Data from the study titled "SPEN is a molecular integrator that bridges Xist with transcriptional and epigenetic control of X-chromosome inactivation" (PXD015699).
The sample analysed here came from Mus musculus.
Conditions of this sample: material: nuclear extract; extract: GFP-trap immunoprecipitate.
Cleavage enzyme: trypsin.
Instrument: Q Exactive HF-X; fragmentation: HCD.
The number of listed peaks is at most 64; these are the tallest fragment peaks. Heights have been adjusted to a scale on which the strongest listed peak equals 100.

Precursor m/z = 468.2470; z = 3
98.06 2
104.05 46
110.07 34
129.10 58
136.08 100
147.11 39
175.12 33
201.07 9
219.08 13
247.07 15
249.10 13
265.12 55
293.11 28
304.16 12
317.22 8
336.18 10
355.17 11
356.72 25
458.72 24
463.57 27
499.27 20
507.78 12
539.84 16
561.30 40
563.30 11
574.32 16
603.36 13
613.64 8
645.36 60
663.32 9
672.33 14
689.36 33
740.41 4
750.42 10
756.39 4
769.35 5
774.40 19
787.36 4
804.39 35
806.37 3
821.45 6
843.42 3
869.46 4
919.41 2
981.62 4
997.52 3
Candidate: ALRVYHEQQMK, 0.99
PTMs: none | Calculated mass: 1401.7187 Da | Precursor mass error: +0.3 ppm | Matched intensity: 37% | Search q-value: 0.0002 | Protein: Telomere-associated protein RIF1 (Rif1, Q6PR54) | Taxon: Mus musculus | Neutral mass: 1401.719 Da
Explained peaks: 104.05 [immonium M], 110.07 [immonium H], 129.10 [y_1-H2O], 136.08 [immonium Y], 147.11 [y_1], 499.27 [b_8++], 563.30 [b_9++], 603.36 [b_5], 663.32 [y_5], 740.41 [b_6], 869.46 [b_7], 997.52 [b_8]